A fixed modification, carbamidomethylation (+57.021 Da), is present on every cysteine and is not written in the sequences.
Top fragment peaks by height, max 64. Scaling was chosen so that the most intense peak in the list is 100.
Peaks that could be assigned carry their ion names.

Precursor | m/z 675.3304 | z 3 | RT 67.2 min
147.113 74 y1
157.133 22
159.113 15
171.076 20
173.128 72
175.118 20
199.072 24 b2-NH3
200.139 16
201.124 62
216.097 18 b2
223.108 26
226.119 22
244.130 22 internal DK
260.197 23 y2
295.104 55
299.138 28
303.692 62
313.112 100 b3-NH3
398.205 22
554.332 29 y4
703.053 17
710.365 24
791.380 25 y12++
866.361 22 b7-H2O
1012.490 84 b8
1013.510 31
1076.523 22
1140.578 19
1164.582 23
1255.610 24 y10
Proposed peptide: QSNLYYDKTQNDFFLK
Confidence: 90%
PTMs: none | Formula: C93H134N22O29 | Error: +0.3 ppm | Bond coverage: 7 of 15 | Source protein: DNA mismatch repair protein MutL (mutL, Q8DRX0) | Location: 359-374 | Order taken from the database: Q1-S2, N3-L4, D7-K8, T9-D12

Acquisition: The biological material was derived from Streptococcus mutans serotype C. The sample: material: cytoplasmic membrane; medium: Terleckyj defined medium; genotype: wild type. For digestion, trypsin was used. The data come from Q Exactive HF.